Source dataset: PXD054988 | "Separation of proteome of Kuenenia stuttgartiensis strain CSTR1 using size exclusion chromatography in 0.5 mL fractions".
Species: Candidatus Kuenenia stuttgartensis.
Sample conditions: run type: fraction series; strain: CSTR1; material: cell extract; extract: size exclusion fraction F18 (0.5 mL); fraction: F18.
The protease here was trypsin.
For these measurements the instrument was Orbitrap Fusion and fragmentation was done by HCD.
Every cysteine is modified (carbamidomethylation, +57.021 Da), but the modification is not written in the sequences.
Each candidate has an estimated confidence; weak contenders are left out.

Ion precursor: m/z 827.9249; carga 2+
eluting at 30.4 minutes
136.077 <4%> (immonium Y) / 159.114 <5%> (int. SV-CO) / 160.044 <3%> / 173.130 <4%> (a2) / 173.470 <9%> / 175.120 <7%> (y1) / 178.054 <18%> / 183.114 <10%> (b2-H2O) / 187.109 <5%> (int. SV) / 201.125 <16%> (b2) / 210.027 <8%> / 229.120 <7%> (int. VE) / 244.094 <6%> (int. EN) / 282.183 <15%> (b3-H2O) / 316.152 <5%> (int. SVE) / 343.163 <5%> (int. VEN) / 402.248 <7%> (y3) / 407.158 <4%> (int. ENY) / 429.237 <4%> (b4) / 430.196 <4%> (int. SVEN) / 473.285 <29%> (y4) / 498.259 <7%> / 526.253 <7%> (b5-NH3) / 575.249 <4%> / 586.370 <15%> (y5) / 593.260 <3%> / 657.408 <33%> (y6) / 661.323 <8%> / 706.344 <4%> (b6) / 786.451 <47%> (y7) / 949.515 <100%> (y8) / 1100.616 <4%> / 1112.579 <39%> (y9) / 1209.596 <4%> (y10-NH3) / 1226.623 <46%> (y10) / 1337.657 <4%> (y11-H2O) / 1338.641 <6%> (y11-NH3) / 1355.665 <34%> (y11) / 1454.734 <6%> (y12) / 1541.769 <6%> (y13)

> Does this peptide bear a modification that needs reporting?
Negative.

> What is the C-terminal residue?
It is arginine (R).

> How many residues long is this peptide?
The peptide has 14 residues.

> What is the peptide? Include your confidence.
{"ISVENYYEAIANIR": "99%"}